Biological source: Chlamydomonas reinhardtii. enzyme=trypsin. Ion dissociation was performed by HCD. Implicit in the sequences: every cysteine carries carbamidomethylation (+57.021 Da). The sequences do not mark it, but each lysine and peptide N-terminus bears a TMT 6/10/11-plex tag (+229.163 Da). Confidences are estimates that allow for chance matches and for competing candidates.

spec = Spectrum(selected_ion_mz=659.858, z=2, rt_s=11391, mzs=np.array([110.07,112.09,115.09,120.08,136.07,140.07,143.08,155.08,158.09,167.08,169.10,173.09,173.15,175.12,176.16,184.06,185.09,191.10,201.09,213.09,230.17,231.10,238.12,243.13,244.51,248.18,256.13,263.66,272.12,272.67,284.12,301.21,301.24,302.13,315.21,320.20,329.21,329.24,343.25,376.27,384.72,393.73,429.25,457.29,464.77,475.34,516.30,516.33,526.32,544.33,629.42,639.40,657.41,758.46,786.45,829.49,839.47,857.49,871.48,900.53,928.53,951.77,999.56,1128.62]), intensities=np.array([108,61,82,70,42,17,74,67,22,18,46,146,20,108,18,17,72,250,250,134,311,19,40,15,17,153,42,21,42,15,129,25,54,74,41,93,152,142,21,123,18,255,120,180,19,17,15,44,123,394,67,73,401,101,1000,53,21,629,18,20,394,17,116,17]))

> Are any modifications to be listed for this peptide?
No, none to report.

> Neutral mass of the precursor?
1317.701 Da = 2 × (m/z − 1.00728).

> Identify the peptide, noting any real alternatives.
VQSLEAAAETA [0.99]

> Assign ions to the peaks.
786.45  b5
857.49  b6
657.41  b4
928.53  b7
544.33  b3
230.17  intact tag
201.09  int. EA
191.10  y2
457.29  b2
173.09  y2-H2O
329.24  b1
213.09  int. ET-H2O
526.32  b3-H2O
999.56  b8
758.46  a5
115.09  int. AA-CO
143.08  int. AA
302.13  y3-H2O
639.40  b4-H2O
629.42  a4
301.24  a1
829.49  a6
516.33  a3
272.12  int. EAA
839.47  b6-H2O
900.53  a7
231.10  int. ET
243.13  int. LE

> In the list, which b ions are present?
b1, b2, b3, b4, b5, b6, b7 and b8.

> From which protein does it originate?
Flagellar associated protein 174 (CHLRE_02g105950v5, A8I439), residues 83 to 93.